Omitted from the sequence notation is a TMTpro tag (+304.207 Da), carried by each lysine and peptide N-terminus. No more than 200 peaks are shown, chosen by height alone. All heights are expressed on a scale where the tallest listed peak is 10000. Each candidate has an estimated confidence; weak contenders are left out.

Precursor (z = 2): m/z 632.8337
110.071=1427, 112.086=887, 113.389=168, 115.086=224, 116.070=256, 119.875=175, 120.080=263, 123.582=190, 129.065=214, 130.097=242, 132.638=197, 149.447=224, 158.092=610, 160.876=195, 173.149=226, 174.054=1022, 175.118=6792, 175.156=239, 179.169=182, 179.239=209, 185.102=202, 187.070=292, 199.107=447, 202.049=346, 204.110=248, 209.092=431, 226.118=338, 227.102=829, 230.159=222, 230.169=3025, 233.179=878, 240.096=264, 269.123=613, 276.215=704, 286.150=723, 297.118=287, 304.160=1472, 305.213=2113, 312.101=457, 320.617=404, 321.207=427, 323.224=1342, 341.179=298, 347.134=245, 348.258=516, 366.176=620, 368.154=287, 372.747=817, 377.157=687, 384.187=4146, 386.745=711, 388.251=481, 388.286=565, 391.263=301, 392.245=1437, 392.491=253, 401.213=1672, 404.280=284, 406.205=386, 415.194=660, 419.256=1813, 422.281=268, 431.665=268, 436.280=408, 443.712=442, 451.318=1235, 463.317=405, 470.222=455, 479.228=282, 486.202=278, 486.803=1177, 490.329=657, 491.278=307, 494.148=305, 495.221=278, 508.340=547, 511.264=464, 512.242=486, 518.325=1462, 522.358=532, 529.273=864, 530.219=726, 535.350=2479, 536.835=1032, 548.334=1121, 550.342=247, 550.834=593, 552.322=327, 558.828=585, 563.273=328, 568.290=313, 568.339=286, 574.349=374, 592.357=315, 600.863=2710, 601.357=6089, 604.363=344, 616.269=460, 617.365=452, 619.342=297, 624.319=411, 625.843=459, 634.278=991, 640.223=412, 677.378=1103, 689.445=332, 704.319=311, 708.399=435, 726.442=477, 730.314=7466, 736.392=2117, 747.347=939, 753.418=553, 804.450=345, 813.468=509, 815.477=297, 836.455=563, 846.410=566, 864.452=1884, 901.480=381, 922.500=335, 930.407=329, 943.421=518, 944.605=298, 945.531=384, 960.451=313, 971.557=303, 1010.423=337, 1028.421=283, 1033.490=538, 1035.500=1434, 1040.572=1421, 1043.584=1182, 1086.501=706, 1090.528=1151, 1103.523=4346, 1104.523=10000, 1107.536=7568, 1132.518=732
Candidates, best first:
  NVW[Dioxidation]QPER, fairly high
Calculated mass: 1263.6532 Da | Error: -0.3 ppm | Share of listed intensity explained: 31% | Cleavages seen: 6 of 6 | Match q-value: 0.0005
Identified fragments: R-NH3 immonium = 112.086, y1-NH3 = 158.092, y1 = 175.118, y2-H2O = 286.150, y2 = 304.160, whole tag = 305.213, y3-NH3 = 384.187, a1 = 391.263, y3 = 401.213, y6-NH3++ = 415.194, b1 = 419.256, a2 = 490.329, y4-H2O = 511.264, y4-NH3 = 512.242, b2 = 518.325, y4 = 529.273, parent-NH3++ = 624.319, a3 = 708.399, y5-NH3 = 730.314, b3 = 736.392, y5 = 747.347, a4 = 836.455, y6 = 846.410, b4 = 864.452

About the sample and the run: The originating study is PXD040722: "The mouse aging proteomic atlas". The sample was obtained from Mus musculus. Conditions of this sample: strain: C57BL/6J; genotype: wild type; mixed in run: ages 6, 15, 24 and 30 months. The proteins had been digested by trypsin. For these measurements the instrument was Orbitrap Fusion Lumos.